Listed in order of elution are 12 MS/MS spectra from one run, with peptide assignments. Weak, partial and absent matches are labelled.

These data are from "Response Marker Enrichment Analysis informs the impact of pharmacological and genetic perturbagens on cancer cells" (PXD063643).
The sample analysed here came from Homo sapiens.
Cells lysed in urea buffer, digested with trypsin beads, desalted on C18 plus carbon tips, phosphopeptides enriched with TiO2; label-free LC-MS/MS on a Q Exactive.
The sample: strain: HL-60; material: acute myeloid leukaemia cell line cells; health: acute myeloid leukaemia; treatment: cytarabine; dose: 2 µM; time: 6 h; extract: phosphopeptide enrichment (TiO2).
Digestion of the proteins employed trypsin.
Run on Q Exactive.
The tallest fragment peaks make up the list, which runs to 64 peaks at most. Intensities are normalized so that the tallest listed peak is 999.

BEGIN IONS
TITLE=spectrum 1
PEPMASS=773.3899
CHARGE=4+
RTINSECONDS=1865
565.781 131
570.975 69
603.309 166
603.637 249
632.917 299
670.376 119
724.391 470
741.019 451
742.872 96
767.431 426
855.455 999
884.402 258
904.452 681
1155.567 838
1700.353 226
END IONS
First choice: KQQQLEEEAAKPPEPEKPVS[Phospho]PPPIESK - tentative
Fragment ions: 855.455 -> y16-H3PO4^2 | 1155.567 -> b10 | 904.452 -> y16^2 | 767.431 -> y7 | 603.309 -> y16^3 | 565.781 -> y10^2 | 670.376 -> y6 | 742.872 -> y13^2

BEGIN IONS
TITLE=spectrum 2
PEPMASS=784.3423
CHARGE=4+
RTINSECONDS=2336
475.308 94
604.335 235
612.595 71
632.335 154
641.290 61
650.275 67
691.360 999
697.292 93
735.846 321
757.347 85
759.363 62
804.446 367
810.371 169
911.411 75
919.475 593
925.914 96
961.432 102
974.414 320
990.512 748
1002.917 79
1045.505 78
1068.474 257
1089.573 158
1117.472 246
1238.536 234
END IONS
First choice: VESEES[Phospho]GDEEGKKHSS[Phospho]GIVADLSEQSLK - speculative; VES[Phospho]EESGDEEGKKHSS[Phospho]GIVADLSEQSLK - speculative; VESEES[Phospho]GDEEGKKHS[Phospho]SGIVADLSEQSLK - speculative; VES[Phospho]EESGDEEGKKHS[Phospho]SGIVADLSEQSLK - speculative
The doubt is over which residue is modified.
Fragment ions, assuming the first: 691.360 -> y6 | 990.512 -> y9 | 919.475 -> y8 | 804.446 -> y7 | 974.414 -> b18-H3PO4^2 | 604.335 -> y5 | 1089.573 -> y10 | 757.347 -> y14^2

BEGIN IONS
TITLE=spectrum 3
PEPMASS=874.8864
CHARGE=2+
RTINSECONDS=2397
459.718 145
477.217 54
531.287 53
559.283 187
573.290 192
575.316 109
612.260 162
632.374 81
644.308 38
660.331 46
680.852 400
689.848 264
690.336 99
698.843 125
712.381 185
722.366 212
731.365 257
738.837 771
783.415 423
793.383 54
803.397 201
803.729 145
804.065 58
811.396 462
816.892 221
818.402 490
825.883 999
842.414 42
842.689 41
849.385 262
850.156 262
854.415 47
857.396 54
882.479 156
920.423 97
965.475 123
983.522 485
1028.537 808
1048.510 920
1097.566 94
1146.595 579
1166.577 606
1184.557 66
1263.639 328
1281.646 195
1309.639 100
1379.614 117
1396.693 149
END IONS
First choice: GS[Phospho]QSYYTVAHAISER - fair; GSQS[Phospho]YYTVAHAISER - speculative
The doubt is over which residue is modified.
Fragment ions, assuming the first: 825.883 -> precursor-H3PO4^2 | 738.837 -> b14-H3PO4^2 | 1146.595 -> y10 | 983.522 -> y9 | 783.415 -> y7 | 689.848 -> y12-H2O^2 | 712.381 -> y6 | 882.479 -> y8 | 1396.693 -> y12 | 698.843 -> y12^2 | 575.316 -> y5 | 1309.639 -> y11 | 690.336 -> y12-NH3^2

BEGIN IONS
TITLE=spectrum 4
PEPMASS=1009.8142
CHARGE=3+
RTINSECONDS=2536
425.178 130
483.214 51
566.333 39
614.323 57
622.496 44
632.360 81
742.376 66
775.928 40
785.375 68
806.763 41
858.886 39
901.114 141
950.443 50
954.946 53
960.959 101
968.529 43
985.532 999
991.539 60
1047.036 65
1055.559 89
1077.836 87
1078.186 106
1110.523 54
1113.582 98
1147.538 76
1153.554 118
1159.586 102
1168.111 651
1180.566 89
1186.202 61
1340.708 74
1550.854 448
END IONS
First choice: [Gln->pyro-Glu]-QTDPST[Phospho]PQQESSKPLGGIQPSSQTIQPK - tentative; [Gln->pyro-Glu]-QTDPS[Phospho]TPQQESSKPLGGIQPSSQTIQPK - speculative; [Gln->pyro-Glu]-QT[Phospho]DPSTPQQESSKPLGGIQPSSQTIQPK - speculative
The doubt is over which residue is modified.
Fragment ions, assuming the first: 985.532 -> y9 | 1168.111 -> y22^2 | 1550.854 -> y15 | 1159.586 -> y22-NH3^2 | 1113.582 -> y10 | 1055.559 -> y20^2 | 1340.708 -> y13 | 1047.036 -> y20-NH3^2 | 991.539 -> y19^2 | 775.928 -> y15^2

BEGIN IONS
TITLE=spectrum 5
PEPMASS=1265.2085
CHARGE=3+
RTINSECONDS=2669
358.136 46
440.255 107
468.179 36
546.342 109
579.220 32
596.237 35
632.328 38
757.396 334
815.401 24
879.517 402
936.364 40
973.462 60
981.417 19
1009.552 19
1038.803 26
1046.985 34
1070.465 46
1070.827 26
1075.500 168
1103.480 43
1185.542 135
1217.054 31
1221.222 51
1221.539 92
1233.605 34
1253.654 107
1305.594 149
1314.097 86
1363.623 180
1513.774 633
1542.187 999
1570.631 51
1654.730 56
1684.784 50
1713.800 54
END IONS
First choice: QGSGSS[Phospho]QPMEVQEGYGFGSGDDPYSSAEPHVSGVKR - speculative; QGSGS[Phospho]SQPMEVQEGYGFGSGDDPYSSAEPHVSGVKR - speculative; QGS[Phospho]GSSQPMEVQEGYGFGSGDDPYSSAEPHVSGVKR - speculative; QGSGSSQPMEVQEGYGFGS[Phospho]GDDPYSSAEPHVSGVKR - speculative
The doubt is over which residue is modified.
Fragment ions, assuming the first: 1513.774 -> y14 | 879.517 -> y8 | 757.396 -> y14^2 | 546.342 -> y5 | 1253.654 -> y12 | 440.255 -> y8^2 | 1070.465 -> b11-H3PO4

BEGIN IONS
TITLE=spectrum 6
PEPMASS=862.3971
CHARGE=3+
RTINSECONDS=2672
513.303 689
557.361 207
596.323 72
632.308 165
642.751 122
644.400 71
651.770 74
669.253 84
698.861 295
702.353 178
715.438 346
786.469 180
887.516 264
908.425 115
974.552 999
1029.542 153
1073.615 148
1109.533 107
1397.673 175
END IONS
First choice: SSSSSSQPEHS[Phospho]AM[Oxidation]LVSTAASPSLIK - speculative; SSSSSS[Phospho]QPEHSAM[Oxidation]LVSTAASPSLIK - speculative; S[Phospho]SSSSSQPEHSAM[Oxidation]LVSTAASPSLIK - speculative; SSSSS[Phospho]SQPEHSAM[Oxidation]LVSTAASPSLIK - speculative
The doubt is over which residue is modified.
Fragment ions, assuming the first: 974.552 -> y10 | 715.438 -> y7 | 887.516 -> y9 | 557.361 -> y5 | 786.469 -> y8 | 1073.615 -> y11 | 644.400 -> y6

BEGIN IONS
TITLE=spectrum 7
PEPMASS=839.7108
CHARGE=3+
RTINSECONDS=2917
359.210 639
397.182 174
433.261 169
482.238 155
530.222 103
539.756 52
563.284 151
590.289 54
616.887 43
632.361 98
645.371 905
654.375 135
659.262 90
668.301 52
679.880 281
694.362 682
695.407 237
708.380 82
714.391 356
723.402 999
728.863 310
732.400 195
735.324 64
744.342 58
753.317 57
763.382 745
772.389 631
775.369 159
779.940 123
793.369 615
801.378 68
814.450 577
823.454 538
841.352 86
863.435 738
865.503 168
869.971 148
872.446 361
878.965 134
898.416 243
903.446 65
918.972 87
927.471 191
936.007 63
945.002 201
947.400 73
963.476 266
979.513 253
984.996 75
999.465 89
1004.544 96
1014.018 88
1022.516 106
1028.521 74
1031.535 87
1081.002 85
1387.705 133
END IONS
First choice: AGMSSNQSISS[Phospho]PVLDAVPRT[Phospho]PSR - fair; AGMSSNQSISS[Phospho]PVLDAVPRTPS[Phospho]R - speculative
The doubt is over which residue is modified.
Fragment ions, assuming the first: 645.371 -> y12-H3PO4^2 | 694.362 -> y12^2 | 359.210 -> y3 | 772.389 -> y14-H3PO4^2 | 793.369 -> y6 | 872.446 -> y16-H3PO4^2 | 728.863 -> y13-H3PO4^2 | 963.476 -> y8 | 695.407 -> y6-H3PO4 | 397.182 -> y6^2 | 433.261 -> y8-H3PO4^2 | 865.503 -> y8-H3PO4 | 775.369 -> y6-H2O | 482.238 -> y8^2 | 1387.705 -> y12 | 539.756 -> y9^2

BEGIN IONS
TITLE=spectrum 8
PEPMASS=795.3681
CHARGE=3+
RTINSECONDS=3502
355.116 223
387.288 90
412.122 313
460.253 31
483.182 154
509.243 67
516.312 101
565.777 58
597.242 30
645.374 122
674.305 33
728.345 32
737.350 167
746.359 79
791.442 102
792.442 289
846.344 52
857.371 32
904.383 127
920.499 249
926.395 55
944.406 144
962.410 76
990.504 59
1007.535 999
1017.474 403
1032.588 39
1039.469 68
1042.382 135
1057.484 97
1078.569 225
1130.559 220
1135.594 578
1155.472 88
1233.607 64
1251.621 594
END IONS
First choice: GRLT[Phospho]PSPDIIVLSDNEASS[Phospho]PR - speculative; GRLTPS[Phospho]PDIIVLSDNEASS[Phospho]PR - speculative; GRLT[Phospho]PSPDIIVLSDNEAS[Phospho]SPR - speculative; GRLTPS[Phospho]PDIIVLSDNEAS[Phospho]SPR - speculative
The doubt is over which residue is modified.
Fragment ions, assuming the first: 1017.474 -> b9 | 1130.559 -> b10 | 944.406 -> y9-H3PO4 | 1042.382 -> y9 | 904.383 -> b8 | 1057.484 -> y10-H3PO4 | 1155.472 -> y10 | 509.243 -> b9^2 | 565.777 -> b10^2 | 1032.588 -> b10-H3PO4 | 674.305 -> b6-H2O | 857.371 -> y8-H3PO4 | 460.253 -> b9-H3PO4^2 | 597.242 -> y5

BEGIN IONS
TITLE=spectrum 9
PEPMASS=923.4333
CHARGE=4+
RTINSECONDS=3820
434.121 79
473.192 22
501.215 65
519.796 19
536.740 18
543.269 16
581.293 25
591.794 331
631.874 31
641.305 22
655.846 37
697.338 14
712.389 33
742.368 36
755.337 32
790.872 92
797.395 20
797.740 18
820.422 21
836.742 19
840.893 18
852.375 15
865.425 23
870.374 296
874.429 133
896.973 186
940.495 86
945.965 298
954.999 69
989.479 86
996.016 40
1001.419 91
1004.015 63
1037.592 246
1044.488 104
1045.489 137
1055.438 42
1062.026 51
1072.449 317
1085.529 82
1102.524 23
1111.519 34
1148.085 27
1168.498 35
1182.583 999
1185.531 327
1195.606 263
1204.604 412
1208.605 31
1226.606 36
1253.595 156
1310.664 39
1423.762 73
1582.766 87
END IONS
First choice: HNLFEDNMALPSESVS[Phospho]SLTDLKPPTGSNQASPAR - speculative; HNLFEDNMALPSESVSS[Phospho]LTDLKPPTGSNQASPAR - speculative; HNLFEDNMALPSES[Phospho]VSSLTDLKPPTGSNQASPAR - speculative; HNLFEDNMALPS[Phospho]ESVSSLTDLKPPTGSNQASPAR - speculative
The doubt is over which residue is modified.
Fragment ions, assuming the first: 1182.583 -> y12 | 1204.604 -> y24-H3PO4^2 | 591.794 -> y12^2 | 1185.531 -> b10 | 1072.449 -> b9 | 870.374 -> b7 | 1253.595 -> y24^2 | 1001.419 -> b8 | 1085.529 -> y11 | 1423.762 -> y14 | 954.999 -> y19-H3PO4^2 | 501.215 -> b8^2 | 1055.438 -> b9-NH3 | 1310.664 -> y13 | 655.846 -> y13^2 | 1168.498 -> b10-NH3 | 712.389 -> y14^2 | 641.305 -> b5 | 820.422 -> y16^2 | 543.269 -> y11^2 | 852.375 -> b7-H2O

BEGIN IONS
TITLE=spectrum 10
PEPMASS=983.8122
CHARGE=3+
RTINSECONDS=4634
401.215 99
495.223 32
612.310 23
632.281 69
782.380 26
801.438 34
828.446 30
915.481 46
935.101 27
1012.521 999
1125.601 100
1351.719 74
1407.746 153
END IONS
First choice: GSS[Phospho]PLGPAGLGAEEPAAGPQLPSWLQPER - tentative; GS[Phospho]SPLGPAGLGAEEPAAGPQLPSWLQPER - speculative
The doubt is over which residue is modified.
Fragment ions, assuming the first: 1012.521 -> y8 | 1407.746 -> y12 | 1125.601 -> y9 | 401.215 -> y3 | 915.481 -> y7 | 828.446 -> y6

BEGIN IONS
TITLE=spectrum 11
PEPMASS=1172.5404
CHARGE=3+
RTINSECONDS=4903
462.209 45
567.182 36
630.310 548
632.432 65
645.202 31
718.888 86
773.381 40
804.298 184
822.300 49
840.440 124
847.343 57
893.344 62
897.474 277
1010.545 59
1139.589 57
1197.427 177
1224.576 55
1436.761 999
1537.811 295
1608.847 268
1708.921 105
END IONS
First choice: C[Carbamidomethyl]GEASPPSAAC[Carbamidomethyl]GS[Phospho]PASQLVATPSLELGPIPAGEEK - speculative; C[Carbamidomethyl]GEAS[Phospho]PPSAAC[Carbamidomethyl]GSPASQLVATPSLELGPIPAGEEK - speculative; C[Carbamidomethyl]GEASPPSAAC[Carbamidomethyl]GSPAS[Phospho]QLVATPSLELGPIPAGEEK - speculative; C[Carbamidomethyl]GEASPPS[Phospho]AAC[Carbamidomethyl]GSPASQLVATPSLELGPIPAGEEK - speculative
The doubt is over which residue is modified.
Fragment ions, assuming the first: 1436.761 -> y14 | 630.310 -> y6 | 1537.811 -> y15 | 897.474 -> y9 | 1608.847 -> y16 | 840.440 -> y8 | 718.888 -> y14^2 | 1010.545 -> y10 | 1139.589 -> y11

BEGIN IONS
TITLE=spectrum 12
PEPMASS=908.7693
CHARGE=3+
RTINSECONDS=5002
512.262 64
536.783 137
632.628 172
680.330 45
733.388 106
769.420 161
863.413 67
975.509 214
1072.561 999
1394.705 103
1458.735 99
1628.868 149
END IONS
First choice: S[Phospho]PDVISSASTALSQDIPEIASEALSR - speculative; SPDVISSAS[Phospho]TALSQDIPEIASEALSR - speculative; SPDVISS[Phospho]ASTALSQDIPEIASEALSR - speculative; SPDVIS[Phospho]SASTALSQDIPEIASEALSR - speculative
The doubt is over which residue is modified.
Fragment ions, assuming the first: 1072.561 -> y10 | 975.509 -> y9 | 1628.868 -> y15 | 536.783 -> y10^2 | 733.388 -> y7